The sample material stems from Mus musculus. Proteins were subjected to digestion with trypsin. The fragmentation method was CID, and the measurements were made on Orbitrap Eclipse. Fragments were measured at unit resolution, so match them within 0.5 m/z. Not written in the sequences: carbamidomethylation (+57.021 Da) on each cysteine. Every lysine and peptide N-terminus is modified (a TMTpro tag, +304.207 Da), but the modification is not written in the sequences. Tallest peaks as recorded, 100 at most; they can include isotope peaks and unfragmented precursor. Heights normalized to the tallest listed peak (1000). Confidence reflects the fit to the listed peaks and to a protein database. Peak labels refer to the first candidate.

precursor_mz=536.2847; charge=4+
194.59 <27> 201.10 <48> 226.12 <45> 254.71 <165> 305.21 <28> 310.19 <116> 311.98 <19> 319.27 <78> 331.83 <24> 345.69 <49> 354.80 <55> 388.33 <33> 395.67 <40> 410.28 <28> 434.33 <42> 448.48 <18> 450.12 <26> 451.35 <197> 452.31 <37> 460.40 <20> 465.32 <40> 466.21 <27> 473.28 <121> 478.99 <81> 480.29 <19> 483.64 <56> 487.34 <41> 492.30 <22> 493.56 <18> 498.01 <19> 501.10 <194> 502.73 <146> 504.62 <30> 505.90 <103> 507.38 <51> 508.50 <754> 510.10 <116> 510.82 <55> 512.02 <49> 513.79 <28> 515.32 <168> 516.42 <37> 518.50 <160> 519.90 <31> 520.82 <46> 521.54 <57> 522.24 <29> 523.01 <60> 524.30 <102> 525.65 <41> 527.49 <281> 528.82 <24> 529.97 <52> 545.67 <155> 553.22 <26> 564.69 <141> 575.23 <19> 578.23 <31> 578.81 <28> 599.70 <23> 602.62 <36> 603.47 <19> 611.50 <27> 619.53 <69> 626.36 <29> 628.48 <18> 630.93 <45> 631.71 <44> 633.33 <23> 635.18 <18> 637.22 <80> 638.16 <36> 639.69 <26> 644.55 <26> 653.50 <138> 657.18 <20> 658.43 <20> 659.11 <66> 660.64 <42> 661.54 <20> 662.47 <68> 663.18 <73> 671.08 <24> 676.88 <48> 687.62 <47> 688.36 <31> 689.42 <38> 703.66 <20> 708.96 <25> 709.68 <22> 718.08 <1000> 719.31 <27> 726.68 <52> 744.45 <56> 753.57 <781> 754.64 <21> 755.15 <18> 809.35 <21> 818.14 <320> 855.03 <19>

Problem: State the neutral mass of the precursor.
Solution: The m/z less the proton mass (1.00728), all multiplied by 4, is 2141.110 Da.

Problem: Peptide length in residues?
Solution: It contains 13 residues.

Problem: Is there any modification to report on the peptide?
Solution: No, none to report.

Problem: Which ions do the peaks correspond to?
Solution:
- y(2)^2+, 254.71
- y(1), 451.35
- y(1) isotope, 452.31
- y(2), 508.50
- b(2)-H2O, 515.32
- b(2)-H2O isotope, 516.42
- y(3), 637.22
- y(3) isotope, 638.16
- b(8)^2+, 653.50
- b(3), 662.47
- b(9)^2+, 718.08
- b(10)^2+, 753.57
- b(11)^2+, 818.14

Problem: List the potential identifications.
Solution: EVEQERETEAEGK
Certainty: 99%

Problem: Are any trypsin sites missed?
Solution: The sequence shows 1: after R6.

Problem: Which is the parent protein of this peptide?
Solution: Sodium/potassium/calcium exchanger 1 (Slc24a1, Q91WD8), residues 837 to 849.